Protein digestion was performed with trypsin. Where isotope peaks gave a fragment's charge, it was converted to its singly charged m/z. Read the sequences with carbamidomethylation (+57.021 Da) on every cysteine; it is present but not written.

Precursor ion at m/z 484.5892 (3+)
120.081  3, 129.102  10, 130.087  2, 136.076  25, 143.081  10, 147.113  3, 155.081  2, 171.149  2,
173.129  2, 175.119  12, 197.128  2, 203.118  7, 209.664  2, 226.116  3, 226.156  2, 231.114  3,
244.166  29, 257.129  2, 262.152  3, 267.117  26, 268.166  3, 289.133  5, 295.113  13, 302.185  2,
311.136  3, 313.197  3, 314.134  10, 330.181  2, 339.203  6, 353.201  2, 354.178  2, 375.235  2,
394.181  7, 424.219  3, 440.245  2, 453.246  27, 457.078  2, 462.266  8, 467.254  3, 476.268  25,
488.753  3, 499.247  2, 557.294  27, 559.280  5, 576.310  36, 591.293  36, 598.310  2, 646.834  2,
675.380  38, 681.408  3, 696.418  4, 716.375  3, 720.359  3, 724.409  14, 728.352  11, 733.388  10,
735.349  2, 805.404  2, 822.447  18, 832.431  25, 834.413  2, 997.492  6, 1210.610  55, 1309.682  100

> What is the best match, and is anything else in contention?
1) [Carbamyl]-VVGRPTAHDAVMR (85%)

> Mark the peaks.
143.08,b1
175.12,y1
203.12,y3^2
289.13,y2-NH3
313.20,internal VGR
476.27,y4
488.75,b9^2
499.25,y9^2
591.29,y5
646.83,y12-NH3^2
696.42,a7
724.41,b7
728.35,y6
997.49,y9
1210.61,y11
1309.68,y12

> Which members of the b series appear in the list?
b1, b7 and b9.